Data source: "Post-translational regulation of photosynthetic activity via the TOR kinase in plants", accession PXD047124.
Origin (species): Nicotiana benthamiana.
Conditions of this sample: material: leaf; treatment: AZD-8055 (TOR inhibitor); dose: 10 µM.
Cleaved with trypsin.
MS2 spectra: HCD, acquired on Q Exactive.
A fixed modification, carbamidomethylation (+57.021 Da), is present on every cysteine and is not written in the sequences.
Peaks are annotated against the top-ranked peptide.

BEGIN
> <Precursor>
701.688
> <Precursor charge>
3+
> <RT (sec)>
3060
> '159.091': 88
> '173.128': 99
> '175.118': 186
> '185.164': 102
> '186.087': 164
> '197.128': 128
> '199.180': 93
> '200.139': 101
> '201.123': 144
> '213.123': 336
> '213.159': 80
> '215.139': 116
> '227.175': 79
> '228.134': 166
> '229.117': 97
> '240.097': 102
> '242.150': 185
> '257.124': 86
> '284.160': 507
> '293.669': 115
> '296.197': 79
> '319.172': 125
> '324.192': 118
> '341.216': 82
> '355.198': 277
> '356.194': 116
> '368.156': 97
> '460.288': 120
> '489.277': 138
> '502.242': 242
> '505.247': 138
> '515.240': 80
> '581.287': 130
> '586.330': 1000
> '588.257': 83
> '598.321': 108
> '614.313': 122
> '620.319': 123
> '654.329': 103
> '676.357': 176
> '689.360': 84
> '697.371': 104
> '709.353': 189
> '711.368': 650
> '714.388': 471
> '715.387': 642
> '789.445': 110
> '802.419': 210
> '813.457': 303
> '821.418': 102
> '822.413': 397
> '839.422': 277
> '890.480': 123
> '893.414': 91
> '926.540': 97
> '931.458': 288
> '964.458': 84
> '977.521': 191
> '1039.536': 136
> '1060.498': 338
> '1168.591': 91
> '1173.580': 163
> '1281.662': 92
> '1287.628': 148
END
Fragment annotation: 175.118 [y1+ +R], 319.172 [y3+ +GS], 505.247 [y4+ +W], 715.387 [y6+ +PL], 802.419 [y7+ +S], 931.458 [y8+ +E], 1060.498 [y9+ +E], 1173.580 [y10+ +L], 1287.628 [y11+ +N], 213.123 [b2+ +[+42.0106]-AV], 284.160 [b3+ +A], 355.198 [b4+ +A], 697.371 [y6-H2O+], 242.150 [internal-VAA], 341.216 [internal-LNL], 356.194 [internal-QLN], 159.091 [Imm-W]
Peptide: [+42.0106]-AVAAYGQLNLEESPLWGSR
Reliability: very high, 99%
Close rivals: -
Modified residues: acetylation on the N-terminus; Formula: C94H143N25O30; Calculated mass: 2102.0433 Da; Intensity explained: 33%; Order not shown by the fragments: A1-V2, Y5-L8, P14-L15, G17-S18